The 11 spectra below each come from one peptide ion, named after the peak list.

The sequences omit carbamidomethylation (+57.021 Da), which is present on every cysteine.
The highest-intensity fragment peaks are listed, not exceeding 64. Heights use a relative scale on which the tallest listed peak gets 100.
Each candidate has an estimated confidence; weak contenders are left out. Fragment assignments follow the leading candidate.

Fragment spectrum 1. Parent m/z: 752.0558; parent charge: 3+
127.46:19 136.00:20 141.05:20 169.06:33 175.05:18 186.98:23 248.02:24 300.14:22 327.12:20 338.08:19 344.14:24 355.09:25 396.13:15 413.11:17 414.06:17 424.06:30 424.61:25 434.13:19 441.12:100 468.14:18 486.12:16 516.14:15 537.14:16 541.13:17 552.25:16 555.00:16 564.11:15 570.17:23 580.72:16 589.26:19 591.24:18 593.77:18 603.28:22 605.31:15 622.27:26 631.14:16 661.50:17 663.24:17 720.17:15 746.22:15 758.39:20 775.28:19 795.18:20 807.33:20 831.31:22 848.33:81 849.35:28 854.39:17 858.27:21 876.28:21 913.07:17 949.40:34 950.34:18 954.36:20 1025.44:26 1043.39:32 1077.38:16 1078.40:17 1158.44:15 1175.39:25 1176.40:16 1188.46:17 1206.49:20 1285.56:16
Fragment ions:
m/z 622.27: y5
m/z 848.33: y7 +PE
m/z 424.61: y7(2+)
m/z 949.40: y8 +T
m/z 186.98: b2 +EG
m/z 300.14: b3 +L
m/z 413.11: b4 +I
m/z 1043.39: b9
m/z 1206.49: b10 +Y
m/z 831.31: y7-17
m/z 169.06: b2-18
m/z 807.33: b7-18
m/z 954.36: b8-18
m/z 1188.46: b10-18
m/z 1025.44: b9-18 or y17-18(2+)
m/z 746.22: precursor-18(3+)
m/z 136.00: Y immonium
m/z 849.35: y7 13C
m/z 950.34: y8 13C
Proposed sequence: EGLIFQHFAYVTPEQLSFK
Chance of being right: 0.99
Monoisotopic mass: 2253.1470 Da; Cleavages seen: 8 of 18; Order not fixed by the main ion series: E1-G2, F5-A9, P13-E14, Q15-K19

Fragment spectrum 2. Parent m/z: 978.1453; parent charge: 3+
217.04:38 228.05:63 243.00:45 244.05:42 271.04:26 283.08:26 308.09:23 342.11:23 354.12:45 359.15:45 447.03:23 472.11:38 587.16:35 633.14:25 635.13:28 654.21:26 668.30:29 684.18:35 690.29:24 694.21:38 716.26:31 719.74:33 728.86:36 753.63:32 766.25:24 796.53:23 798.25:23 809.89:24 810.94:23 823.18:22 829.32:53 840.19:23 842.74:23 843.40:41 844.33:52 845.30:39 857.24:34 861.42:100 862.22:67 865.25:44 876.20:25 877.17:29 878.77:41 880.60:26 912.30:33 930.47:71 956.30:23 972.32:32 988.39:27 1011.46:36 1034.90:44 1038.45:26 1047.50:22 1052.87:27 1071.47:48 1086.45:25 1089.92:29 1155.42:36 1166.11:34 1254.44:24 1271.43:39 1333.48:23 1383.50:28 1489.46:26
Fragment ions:
m/z 716.26: y6
m/z 844.33: y8 +GA
m/z 228.05: b2 +VQ
m/z 342.11: b3 +N
m/z 633.14: b5 +QY
m/z 690.29: b6 +G
Proposed sequence: VQNQYGPSESHVVSAYTLQGAATNWPK
Chance of being right: 0.90
Monoisotopic mass: 2931.4151 Da; Cleavages seen: 6 of 26; Order not fixed by the main ion series: V1-Q2, Q4-Y5, P7-Q19, G20-A21, A22-K27

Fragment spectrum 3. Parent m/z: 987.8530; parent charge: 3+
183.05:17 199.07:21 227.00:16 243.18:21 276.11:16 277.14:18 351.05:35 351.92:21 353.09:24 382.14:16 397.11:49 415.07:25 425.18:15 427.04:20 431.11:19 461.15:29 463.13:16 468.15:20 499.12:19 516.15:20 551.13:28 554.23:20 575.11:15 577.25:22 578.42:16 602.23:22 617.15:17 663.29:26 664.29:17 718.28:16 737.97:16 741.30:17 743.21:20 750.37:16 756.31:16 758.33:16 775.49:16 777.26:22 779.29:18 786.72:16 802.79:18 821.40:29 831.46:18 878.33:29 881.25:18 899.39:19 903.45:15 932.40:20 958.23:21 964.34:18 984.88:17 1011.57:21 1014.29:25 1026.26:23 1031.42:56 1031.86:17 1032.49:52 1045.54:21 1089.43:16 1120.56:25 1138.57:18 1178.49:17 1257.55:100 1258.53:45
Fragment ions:
m/z 463.13: y5
m/z 663.29: y7 +SI
m/z 750.37: y8 +S
m/z 821.40: y9 +A
m/z 1031.42: y11 +PL
m/z 1257.55: y13 +PE
m/z 243.18: b2 +LE
m/z 602.23: b5 +FVI
m/z 831.46: b8 +TGA
m/z 1089.43: b10-17
m/z 461.15: a4
m/z 1258.53: y13 13C
Proposed sequence: LEFVITGAFQAPSETIPEPLASSITASGK
Chance of being right: 0.90
Monoisotopic mass: 2960.5383 Da; Cleavages seen: 9 of 28; Order not fixed by the main ion series: L1-E2, F3-I5, T6-A8, F9-I16, P17-E18, P19-L20, S23-I24, T25-K29

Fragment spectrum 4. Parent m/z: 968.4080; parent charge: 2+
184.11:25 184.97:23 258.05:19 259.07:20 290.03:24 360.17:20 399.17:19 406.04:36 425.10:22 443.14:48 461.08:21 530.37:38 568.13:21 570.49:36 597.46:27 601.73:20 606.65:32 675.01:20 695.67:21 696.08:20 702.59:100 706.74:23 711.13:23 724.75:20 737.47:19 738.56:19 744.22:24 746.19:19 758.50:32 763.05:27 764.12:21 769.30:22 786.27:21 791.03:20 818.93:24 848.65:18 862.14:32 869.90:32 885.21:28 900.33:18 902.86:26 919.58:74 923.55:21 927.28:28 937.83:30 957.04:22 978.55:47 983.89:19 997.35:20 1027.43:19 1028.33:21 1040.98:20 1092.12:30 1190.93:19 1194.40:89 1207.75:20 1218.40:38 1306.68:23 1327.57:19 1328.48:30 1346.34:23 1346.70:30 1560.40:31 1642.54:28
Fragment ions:
m/z 290.03: y2 +DR
m/z 568.13: y4 +YD
m/z 769.30: y6 +SN
m/z 900.33: y7 +M
m/z 1028.33: y8 +Q
m/z 1327.57: y11-18
m/z 258.05: b2-18
m/z 259.07: b2-17
m/z 360.17: b3-17
m/z 461.08: b4-17
Proposed sequence: QM[+15.9949]TTIETSQMSNYDDR
Chance of being right: 0.90
Monoisotopic mass: 1934.7986 Da; Cleavages seen: 5 of 15; Order not fixed by the main ion series: Q1-S8, S11-N12, Y13-D14, D15-R16

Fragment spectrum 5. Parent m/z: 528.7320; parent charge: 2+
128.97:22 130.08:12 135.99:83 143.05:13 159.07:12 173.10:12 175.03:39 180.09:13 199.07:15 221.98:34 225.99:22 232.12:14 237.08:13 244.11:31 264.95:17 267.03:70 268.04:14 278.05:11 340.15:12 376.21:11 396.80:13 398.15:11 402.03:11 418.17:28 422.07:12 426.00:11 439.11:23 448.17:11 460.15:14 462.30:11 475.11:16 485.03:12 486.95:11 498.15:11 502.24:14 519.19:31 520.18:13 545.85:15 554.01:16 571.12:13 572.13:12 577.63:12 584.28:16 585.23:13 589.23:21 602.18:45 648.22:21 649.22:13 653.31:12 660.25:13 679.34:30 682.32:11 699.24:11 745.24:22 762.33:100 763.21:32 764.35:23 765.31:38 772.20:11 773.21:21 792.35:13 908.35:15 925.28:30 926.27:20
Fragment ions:
m/z 175.03: y1 +R
m/z 232.12: y2 +G
m/z 418.17: y3 +W
m/z 519.19: y4 +T
m/z 648.22: y5 +E
m/z 762.33: y6 +N
m/z 925.28: y7 +Y
m/z 745.24: y6-17
m/z 908.35: y7-17
m/z 267.03: a2
m/z 135.99: Y immonium
m/z 159.07: W immonium
m/z 520.18: y4 13C
m/z 763.21: y6 13C
m/z 926.27: y7 13C
Proposed sequence: MYNETWGR
Chance of being right: 0.99
Monoisotopic mass: 1055.4495 Da; Cleavages seen: 7 of 7; Order not fixed by the main ion series: none

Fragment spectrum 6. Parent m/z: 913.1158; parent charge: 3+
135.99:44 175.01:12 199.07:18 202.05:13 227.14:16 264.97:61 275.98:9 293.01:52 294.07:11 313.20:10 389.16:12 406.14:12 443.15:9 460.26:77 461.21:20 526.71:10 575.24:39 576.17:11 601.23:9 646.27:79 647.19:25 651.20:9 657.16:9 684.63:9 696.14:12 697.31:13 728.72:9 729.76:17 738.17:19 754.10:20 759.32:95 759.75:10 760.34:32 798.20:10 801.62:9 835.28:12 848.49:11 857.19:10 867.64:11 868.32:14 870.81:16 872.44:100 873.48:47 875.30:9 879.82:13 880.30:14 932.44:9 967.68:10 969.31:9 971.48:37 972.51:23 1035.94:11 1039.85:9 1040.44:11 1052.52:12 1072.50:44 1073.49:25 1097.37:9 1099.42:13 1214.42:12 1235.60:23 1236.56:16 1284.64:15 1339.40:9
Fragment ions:
m/z 175.01: y1 +R
m/z 275.98: y2 +T
m/z 389.16: y3 +I
m/z 460.26: y4 +A
m/z 575.24: y5 +D
m/z 646.27: y6 +A
m/z 759.32: y7 +L
m/z 872.44: y8 +L
m/z 971.48: y9 +V
m/z 1072.50: y10 +T
m/z 1235.60: y11 +Y
m/z 880.30: y16(2+)
m/z 293.01: b2 +YE
m/z 406.14: b3 +L
m/z 443.15: y4-17
m/z 264.97: a2
m/z 135.99: Y immonium
m/z 461.21: y4 13C
m/z 576.17: y5 13C
m/z 647.19: y6 13C
m/z 873.48: y8 13C
m/z 972.51: y9 13C
m/z 1073.49: y10 13C
m/z 1236.56: y11 13C
Proposed sequence: YELEDTVEHNSGQYTVLLADAITR
Chance of being right: 0.99
Monoisotopic mass: 2736.3243 Da; Cleavages seen: 14 of 23; Order not fixed by the main ion series: Y1-E2, E4-E8, H9-Q13

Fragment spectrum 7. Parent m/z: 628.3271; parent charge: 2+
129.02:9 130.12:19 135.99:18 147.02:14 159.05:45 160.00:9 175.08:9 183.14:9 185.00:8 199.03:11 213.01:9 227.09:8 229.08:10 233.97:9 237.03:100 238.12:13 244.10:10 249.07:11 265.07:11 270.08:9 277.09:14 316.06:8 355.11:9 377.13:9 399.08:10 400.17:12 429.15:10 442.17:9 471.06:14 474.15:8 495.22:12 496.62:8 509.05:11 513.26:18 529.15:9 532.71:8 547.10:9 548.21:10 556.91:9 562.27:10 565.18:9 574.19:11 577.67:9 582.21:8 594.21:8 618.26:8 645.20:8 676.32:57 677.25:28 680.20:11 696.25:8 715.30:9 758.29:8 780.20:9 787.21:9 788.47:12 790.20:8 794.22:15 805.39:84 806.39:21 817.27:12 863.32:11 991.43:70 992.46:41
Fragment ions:
m/z 147.02: y1 +K
m/z 244.10: y2 +P
m/z 400.17: y3 +R
m/z 513.26: y4 +L
m/z 676.32: y5 +Y
m/z 805.39: y6 +E
m/z 991.43: y7 +W
m/z 577.67: y8(2+) +Y
m/z 265.07: b2 +TY
m/z 129.02: y1-18
m/z 227.09: y2-17
m/z 237.03: a2
m/z 135.99: Y immonium
m/z 159.05: W immonium
m/z 677.25: y5 13C
m/z 806.39: y6 13C
m/z 992.46: y7 13C
Proposed sequence: TYWEYLRPK
Chance of being right: 0.99
Monoisotopic mass: 1254.6397 Da; Cleavages seen: 8 of 8; Order not fixed by the main ion series: none

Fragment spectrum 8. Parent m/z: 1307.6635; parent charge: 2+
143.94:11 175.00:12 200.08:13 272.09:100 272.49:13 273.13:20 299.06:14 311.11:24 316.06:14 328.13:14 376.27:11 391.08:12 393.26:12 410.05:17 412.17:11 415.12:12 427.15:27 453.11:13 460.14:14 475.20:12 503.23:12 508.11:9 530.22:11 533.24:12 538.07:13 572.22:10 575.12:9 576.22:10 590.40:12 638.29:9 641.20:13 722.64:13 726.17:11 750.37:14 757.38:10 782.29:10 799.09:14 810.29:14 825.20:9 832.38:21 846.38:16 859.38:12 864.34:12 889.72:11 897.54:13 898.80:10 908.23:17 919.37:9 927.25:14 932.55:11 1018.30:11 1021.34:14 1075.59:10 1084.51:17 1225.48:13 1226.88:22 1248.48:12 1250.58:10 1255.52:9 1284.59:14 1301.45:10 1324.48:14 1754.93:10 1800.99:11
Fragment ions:
m/z 175.00: y1 +R
m/z 272.09: y2 +P
m/z 750.37: y6
m/z 908.23: y8 +TG
m/z 1021.34: y9 +L
m/z 1250.58: y12 +ASA
m/z 200.08: b2 +QA
m/z 328.13: b3 +Q
m/z 427.15: b4 +V
m/z 590.40: b5 +Y
m/z 311.11: b3-17
m/z 410.05: b4-17
m/z 572.22: b5-18
m/z 757.38: b7-17
Proposed sequence: QAQVYLASPYTAAASALTGYVTDPR
Chance of being right: 0.90
Monoisotopic mass: 2613.3075 Da; Cleavages seen: 10 of 24; Order not fixed by the main ion series: Q1-A2, L6-A13, A14-A16, T18-G19, Y20-D23

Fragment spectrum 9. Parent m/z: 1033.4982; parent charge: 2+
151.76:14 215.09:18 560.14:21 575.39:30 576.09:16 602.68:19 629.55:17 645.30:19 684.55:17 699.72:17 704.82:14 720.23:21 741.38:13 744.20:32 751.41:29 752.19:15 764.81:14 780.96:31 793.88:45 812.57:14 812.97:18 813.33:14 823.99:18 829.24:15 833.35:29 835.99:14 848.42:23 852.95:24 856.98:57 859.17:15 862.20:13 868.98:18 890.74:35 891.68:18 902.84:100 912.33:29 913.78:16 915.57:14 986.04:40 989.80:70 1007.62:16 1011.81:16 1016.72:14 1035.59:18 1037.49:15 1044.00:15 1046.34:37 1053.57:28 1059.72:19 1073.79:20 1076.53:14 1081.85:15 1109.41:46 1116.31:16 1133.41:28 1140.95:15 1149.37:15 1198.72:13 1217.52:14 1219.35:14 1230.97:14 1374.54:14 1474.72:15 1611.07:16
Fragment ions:
m/z 576.09: y5
m/z 1133.41: y10
m/z 741.38: y13(2+) +GQY
m/z 833.35: y15(2+) +PS
m/z 862.20: y16(2+) +G
m/z 915.57: b9-18
m/z 1217.52: b12-17
m/z 215.09: a2
Proposed sequence: ELTGPSGQYEGDKQAMINK
Chance of being right: 0.90
Monoisotopic mass: 2064.9786 Da; Cleavages seen: 5 of 18; Order not fixed by the main ion series: E1-T3, P5-S6, G7-Y9, E10-Q14, A15-K19

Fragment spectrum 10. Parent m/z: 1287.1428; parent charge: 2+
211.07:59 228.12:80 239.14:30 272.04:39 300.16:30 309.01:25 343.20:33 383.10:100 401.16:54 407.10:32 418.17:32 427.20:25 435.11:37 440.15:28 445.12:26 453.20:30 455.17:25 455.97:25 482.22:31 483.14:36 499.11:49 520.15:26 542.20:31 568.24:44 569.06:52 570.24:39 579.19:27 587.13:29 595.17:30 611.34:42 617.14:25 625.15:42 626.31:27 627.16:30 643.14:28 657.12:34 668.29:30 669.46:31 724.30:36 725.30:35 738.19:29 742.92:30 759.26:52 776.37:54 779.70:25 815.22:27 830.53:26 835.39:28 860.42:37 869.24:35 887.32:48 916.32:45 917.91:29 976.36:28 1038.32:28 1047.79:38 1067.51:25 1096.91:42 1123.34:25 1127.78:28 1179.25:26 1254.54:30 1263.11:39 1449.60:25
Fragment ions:
m/z 625.15: y5
m/z 976.36: y8 +LTH
m/z 1123.34: y9 +F
m/z 228.12: b2 +VQ
m/z 499.11: b5 +VGD
m/z 1254.54: b12
m/z 211.07: b2-17
m/z 309.01: b3-18
m/z 482.22: b5-17
Proposed sequence: VQVGDVEGEIVEVPFLTHQYLDS
Chance of being right: 0.90
Monoisotopic mass: 2572.2697 Da; Cleavages seen: 6 of 22; Order not fixed by the main ion series: V1-Q2, V3-D5, V6-E12, V13-P14, L16-H18, Q19-S23

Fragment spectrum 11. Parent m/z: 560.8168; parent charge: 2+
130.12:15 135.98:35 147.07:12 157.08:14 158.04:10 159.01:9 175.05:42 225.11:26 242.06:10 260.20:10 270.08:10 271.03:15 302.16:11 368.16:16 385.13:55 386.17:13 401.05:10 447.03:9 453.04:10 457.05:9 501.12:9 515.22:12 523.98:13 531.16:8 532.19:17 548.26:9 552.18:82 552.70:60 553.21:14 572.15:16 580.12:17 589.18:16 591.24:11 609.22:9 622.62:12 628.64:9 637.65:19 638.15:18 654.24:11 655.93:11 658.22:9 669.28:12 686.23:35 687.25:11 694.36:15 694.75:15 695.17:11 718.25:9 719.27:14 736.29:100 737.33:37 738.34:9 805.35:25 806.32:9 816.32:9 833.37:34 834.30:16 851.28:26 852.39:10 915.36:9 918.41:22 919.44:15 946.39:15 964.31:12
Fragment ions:
m/z 175.05: y1 +R
m/z 589.18: y5
m/z 736.29: y6 +F
m/z 851.28: y7 +D
m/z 964.31: y8 +I
m/z 270.08: b2 +RI
m/z 385.13: b3 +D
m/z 532.19: b4 +F
m/z 686.23: b6 +PG
m/z 833.37: b7 +F
m/z 946.39: b8 +L
m/z 271.03: y2-17
m/z 719.27: y6-17
m/z 368.16: b3-17
m/z 669.28: b6-17
m/z 816.32: b7-17
m/z 242.06: a2
m/z 552.18: precursor-18(2+)
m/z 552.70: precursor-17(2+)
m/z 386.17: b3 13C
m/z 687.25: b6 13C
m/z 737.33: y6 13C
m/z 852.39: y7 13C
Proposed sequence: RIDFPGFLR
Chance of being right: 0.99
Monoisotopic mass: 1119.6189 Da; Cleavages seen: 7 of 8; Order not fixed by the main ion series: P5-G6

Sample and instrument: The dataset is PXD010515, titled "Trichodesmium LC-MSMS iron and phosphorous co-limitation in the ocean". The origin of the sample is Trichodesmium erythraeum IMS101. The sample: strain: IMS101. Digestion was done with trypsin. Acquired on Orbitrap Fusion. MS2 resolution: low (0.5 m/z tolerance).